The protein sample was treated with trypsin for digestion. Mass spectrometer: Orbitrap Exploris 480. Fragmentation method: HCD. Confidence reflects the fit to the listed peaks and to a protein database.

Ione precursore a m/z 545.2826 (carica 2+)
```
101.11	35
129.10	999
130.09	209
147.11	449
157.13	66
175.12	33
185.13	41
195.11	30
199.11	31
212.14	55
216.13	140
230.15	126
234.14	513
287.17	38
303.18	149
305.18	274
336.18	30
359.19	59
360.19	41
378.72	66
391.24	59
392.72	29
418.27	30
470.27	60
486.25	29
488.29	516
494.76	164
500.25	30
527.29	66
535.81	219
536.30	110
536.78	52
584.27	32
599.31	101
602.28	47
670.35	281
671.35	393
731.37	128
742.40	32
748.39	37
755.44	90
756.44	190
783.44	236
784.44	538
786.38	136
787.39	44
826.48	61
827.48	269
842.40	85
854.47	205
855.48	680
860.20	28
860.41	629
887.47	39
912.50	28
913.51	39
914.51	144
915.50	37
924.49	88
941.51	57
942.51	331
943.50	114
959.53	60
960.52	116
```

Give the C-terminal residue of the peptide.
K (lysine).

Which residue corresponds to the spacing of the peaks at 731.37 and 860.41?
With a residue mass of 129.04, glutamate (E) matches the gap of 129.04.

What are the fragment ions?
y1 +K: 147.11
y3 +PF: 391.24
y4 +P: 488.29
y6 +NE: 731.37
y7 +E: 860.41
y8(2+) +K: 494.76
b2 +TK: 230.15
b3 +E: 359.19
b5 +NE: 602.28
y1-H2O: 129.10
y1-NH3: 130.09
y5-H2O: 599.31
y7-H2O: 842.40
y8-NH3(2+): 486.25
b2-H2O: 212.14
b5-H2O: 584.27
immonium K: 101.11

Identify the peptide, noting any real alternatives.
* TKENEPPFK - 0.99
Probably co-isolated: ALREEAIASK (2+, m/z 544.31): b2 185.13, y2 234.14, y3 305.18, y4 418.27, b4 470.27, b6 670.35, b7 783.44, b8 854.47